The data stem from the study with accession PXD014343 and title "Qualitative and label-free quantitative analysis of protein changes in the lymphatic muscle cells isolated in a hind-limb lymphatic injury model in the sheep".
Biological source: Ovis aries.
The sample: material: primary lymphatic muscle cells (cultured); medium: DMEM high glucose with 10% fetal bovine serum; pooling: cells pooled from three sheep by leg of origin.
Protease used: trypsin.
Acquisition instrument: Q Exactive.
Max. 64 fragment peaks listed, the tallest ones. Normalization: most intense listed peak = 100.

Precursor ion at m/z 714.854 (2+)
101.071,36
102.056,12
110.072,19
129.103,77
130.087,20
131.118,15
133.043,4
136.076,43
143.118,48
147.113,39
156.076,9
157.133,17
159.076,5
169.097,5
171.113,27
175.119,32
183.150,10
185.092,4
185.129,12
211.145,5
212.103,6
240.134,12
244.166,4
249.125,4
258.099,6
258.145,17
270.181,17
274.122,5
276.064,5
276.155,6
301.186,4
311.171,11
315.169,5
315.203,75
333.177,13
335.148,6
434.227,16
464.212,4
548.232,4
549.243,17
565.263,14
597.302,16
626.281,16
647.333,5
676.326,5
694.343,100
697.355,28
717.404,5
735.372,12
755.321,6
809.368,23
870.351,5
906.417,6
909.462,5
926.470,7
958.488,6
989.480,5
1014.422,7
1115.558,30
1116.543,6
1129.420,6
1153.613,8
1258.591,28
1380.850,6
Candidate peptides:
  AVTGYKDPYTGEK (confident, 99%)
Explained intensity: 50% | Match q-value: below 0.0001 | Residues whose order the peaks leave open: A1-V2, T3-K6, P8-Y9
Peak annotations:
102.056: E immonium
129.103: y1-H2O
130.087: y1-NH3
136.076: Y immonium
143.118: a2
147.113: y1
159.076: int. TG
171.113: b2
244.166: a3
258.145: y2-H2O
276.155: y2
311.171: b4-H2O
315.169: y3-H2O
333.177: y3
434.227: y4
464.212: int. GYKD
548.232: int. PYTGE
676.326: y6-H2O
694.343: y6
735.372: b7
809.368: y7
1258.591: y11